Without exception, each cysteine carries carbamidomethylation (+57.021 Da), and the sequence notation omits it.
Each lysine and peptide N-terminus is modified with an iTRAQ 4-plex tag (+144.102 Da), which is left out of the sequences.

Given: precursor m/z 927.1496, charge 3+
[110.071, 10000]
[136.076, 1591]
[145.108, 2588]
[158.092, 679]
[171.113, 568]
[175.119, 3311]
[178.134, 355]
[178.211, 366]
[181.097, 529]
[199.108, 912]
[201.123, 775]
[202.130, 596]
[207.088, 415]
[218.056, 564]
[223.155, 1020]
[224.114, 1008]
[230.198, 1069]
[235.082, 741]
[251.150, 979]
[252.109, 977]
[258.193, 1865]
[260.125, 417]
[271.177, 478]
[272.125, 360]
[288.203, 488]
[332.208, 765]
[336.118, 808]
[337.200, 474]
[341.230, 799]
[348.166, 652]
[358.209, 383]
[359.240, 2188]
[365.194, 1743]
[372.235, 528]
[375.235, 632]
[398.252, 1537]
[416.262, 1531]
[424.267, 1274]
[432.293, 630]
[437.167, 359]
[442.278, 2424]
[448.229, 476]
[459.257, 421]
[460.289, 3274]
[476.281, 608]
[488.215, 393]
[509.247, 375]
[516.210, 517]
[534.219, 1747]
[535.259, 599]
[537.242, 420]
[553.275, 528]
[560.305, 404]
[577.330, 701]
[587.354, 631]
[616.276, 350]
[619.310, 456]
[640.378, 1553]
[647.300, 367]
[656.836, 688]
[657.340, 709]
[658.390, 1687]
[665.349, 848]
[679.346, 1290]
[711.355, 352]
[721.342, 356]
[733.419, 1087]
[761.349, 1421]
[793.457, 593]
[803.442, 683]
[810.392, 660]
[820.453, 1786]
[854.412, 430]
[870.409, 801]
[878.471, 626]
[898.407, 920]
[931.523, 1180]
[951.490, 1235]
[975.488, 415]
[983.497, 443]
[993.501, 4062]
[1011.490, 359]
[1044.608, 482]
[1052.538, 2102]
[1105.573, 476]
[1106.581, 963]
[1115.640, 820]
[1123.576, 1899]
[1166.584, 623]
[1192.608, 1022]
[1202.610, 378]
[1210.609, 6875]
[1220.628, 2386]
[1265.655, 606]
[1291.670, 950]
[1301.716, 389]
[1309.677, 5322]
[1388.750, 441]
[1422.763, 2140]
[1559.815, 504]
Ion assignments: y1 +R = 175.119; y2 +L = 288.203; y3 +S = 375.235; y4 +T = 476.281; y5 +T = 577.330; y7 +GV = 733.419; y8 +S = 820.453; y9 +M = 951.490; y10 +T = 1052.538; y11 +A = 1123.576; y12 +S = 1210.609; y13 +V = 1309.677; y14 +L = 1422.763; y15 +H = 1559.815; b1 +L = 258.193; b2 +T = 359.240; b3 +T = 460.289; b5 +PT = 658.390; b7 +YG = 878.471; b8 +D = 993.501; b9 +L = 1106.581; b10 +N = 1220.628; b11^2+ +H = 679.346; y1-17 = 158.092; y2-17 = 271.177; y3-17 = 358.209; y4-17 = 459.257; y5-17 = 560.305; y11-18 = 1105.573; y12-18 = 1192.608; y13-18 = 1291.670; b2-18 = 341.230; b3-18 = 442.278; b5-18 = 640.378; b6-18 = 803.442; b8-18 = 975.488; b10-18 = 1202.610; a1 = 230.198; a3 = 432.293; internal-TP-28 = 171.113; internal-TP-18 = 181.097; internal-TP = 199.108; internal-VT = 201.123; internal-HL-28 = 223.155; internal-NH-28 = 224.114; internal-HL = 251.150; internal-NH = 252.109; internal-SAT = 260.125; internal-YGD = 336.118; internal-LNH = 365.194; internal-TYGD = 437.167; internal-PTYGD = 534.219; internal-PTYGDL = 647.300; Imm-H = 110.071; Imm-Y = 136.076; cleaved tag = 145.108
Match: LTTPTYGDLNHLVSATMSGVTTSLR
Certainty: 99%
Chemical formula: C117[13C]3H199N32[15N]O40S | Calculated monoisotopic mass: 2778.4344 Da | Precursor mass error: -2.7 ppm | Backbone bonds with an ion: 21 of 24 | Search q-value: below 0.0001 | Protein match: Tubulin beta-6 chain (Tubb6, Q922F4) | Taxon: Mus musculus | Measured neutral mass: 2778.427 Da | Residues the ladder does not order: P4-T5, Y6-G7, G19-V20

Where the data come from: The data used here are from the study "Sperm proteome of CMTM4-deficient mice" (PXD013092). The sample is from Mus musculus. The sample: material: sperm; itraq mix: Cmtm4 knockout and wild type. Enzymatic digestion was performed using trypsin. Instrument of acquisition: Q Exactive.